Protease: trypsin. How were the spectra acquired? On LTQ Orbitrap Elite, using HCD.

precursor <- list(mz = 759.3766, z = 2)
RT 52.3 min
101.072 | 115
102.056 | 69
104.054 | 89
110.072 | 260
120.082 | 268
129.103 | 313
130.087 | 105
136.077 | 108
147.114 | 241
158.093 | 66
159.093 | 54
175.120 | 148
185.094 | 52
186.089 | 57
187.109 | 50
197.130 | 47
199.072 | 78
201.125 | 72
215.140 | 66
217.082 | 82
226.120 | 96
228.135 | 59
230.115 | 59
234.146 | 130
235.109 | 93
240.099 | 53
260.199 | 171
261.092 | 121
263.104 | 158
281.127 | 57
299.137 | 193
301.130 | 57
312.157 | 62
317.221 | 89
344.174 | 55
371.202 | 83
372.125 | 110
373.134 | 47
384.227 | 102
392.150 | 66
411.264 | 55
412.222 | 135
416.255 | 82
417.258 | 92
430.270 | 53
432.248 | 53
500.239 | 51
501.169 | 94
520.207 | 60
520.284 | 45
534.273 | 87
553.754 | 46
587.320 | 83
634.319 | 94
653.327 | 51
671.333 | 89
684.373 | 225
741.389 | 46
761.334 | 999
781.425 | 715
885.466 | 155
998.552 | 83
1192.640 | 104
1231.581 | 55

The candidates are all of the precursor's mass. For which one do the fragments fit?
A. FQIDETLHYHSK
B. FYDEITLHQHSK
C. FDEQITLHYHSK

It's C: FDEQITLHYHSK. How many b and y ions does each candidate match? 6 for A, 3 for B and 10 for C.

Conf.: 0.99
Explained peaks:
ion	m/z
immonium Q	101.07
immonium E	102.06
immonium H	110.07
immonium F	120.08
y1-H2O	129.10
y1-NH3	130.09
immonium Y	136.08
y1	147.11
y2	234.15
a2	235.11
b2	263.10
y3	371.20
b3	392.15
b4	520.21
y4	534.27
y5-H2O	653.33
y5	671.33
y7	885.47
y8	998.55